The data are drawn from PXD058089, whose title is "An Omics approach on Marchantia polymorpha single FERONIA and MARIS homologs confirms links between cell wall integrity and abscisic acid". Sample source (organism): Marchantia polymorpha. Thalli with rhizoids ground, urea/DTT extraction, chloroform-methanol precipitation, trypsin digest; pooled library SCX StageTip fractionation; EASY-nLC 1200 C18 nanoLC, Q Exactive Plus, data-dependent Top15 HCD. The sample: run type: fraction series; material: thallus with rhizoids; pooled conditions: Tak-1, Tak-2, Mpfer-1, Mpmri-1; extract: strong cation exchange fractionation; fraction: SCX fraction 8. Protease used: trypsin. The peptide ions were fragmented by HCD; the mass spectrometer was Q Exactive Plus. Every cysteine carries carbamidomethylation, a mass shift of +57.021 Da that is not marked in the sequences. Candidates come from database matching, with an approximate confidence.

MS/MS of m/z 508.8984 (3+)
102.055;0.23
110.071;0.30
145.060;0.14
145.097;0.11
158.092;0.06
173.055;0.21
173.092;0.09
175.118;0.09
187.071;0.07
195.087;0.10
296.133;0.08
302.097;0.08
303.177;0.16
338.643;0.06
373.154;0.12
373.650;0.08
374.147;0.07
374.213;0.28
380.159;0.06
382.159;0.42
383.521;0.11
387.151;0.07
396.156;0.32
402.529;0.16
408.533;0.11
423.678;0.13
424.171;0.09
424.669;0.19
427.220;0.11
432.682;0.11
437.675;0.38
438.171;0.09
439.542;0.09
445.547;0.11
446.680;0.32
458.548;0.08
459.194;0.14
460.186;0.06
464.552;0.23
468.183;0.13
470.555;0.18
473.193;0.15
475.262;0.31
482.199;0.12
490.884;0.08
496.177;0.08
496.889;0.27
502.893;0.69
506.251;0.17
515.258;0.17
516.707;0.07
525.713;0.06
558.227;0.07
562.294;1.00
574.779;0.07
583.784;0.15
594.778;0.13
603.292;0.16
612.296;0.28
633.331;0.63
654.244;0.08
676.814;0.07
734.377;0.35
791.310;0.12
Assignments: 175.118 (y(1)); 303.177 (y(3)); 374.213 (y(4)); 475.262 (y(5)); 562.294 (y(6)); 633.331 (y(7)); 734.377 (y(8)); 515.258 (y(11)++); 583.784 (y(12)++); 612.296 (y(13)++); 408.533 (y(13)+++); 676.814 (y(14)++); 470.555 (y(15)+++); 173.055 (b(2)); 302.097 (b(3)); 496.177 (b(5)); 654.244 (b(7)); 791.310 (b(8)); 396.156 (b(8)++); 446.680 (b(9)++); 482.199 (b(10)++); 525.713 (b(11)++); 158.092 (y(1)-NH3); 427.220 (y(9)-H2O++); 506.251 (y(11)-H2O++); 574.779 (y(12)-H2O++); 603.292 (y(13)-H2O++); 387.151 (b(8)-H2O++); 437.675 (b(9)-H2O++); 473.193 (b(10)-H2O++); 516.707 (b(11)-H2O++); 145.060 (a(2)); 468.183 (a(5)); 502.893 (prec-H2O+++); 145.097 (internal TA-CO); 173.092 (internal TA); 187.071 (internal GE); 195.087 (internal GH); 296.133 (internal HGT); 102.055 (immonium E); 110.071 (immonium H)
Leading candidate: DGEGHGTHTASTAAGR - 99%
Modifications: none; Formula: C59H93N23O25; Theoretical neutral mass: 1523.6713 Da; Error: +1.4 ppm; Matched intensity: 74%; Observed mass: 1523.673 Da